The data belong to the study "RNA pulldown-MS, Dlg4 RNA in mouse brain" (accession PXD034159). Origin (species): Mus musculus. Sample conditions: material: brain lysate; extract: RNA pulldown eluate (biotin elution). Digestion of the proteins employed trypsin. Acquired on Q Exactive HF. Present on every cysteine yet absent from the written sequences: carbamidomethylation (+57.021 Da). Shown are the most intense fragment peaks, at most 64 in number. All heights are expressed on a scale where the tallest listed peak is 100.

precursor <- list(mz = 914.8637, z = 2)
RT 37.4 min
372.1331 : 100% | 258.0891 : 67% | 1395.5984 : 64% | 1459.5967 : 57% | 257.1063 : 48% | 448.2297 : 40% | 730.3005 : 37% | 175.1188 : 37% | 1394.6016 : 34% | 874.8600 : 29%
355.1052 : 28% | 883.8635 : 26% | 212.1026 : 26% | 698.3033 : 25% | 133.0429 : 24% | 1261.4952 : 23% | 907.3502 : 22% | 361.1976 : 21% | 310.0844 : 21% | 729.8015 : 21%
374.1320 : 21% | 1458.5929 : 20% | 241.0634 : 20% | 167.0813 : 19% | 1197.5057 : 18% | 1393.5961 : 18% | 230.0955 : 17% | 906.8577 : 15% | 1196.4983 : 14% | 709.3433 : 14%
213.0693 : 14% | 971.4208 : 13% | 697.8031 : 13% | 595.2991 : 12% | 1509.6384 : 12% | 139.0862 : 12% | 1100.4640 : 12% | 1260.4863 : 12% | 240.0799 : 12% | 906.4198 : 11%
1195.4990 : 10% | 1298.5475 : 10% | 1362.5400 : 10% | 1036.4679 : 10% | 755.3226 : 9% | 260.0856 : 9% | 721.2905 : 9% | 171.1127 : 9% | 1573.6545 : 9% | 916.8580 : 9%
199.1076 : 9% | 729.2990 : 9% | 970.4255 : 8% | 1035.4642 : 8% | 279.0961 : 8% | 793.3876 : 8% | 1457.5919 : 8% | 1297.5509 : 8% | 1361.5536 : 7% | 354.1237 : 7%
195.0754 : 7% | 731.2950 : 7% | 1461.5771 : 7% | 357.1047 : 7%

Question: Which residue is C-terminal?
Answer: R, arginine.

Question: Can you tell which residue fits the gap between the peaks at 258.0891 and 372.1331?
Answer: A gap of 114.0440 fits asparagine (N), residue mass 114.0429.

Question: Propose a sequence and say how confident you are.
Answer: CPNPTCENM[+15.9949]NFSWR [0.99]

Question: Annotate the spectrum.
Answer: a1 (133.0429), y1 (175.1188), a2 (230.0955), b2-H2O (240.0799), b2 (258.0891), b3-H2O (354.1237), b3-NH3 (355.1052), y2 (361.1976), b3 (372.1331), y3 (448.2297), y4 (595.2991), y5 (709.3433), y11(2+) (729.2990), y7-CH4SO (906.4198), y7 (970.4255), y8-CH4SO (1035.4642), y8-CH4SO 13C (1036.4679), y9-CH4SO (1195.4990), y9-CH4SO 13C (1196.4983), y9-CH4SO 13C2 (1197.5057), y11-CH4SO (1393.5961), y11 (1457.5919)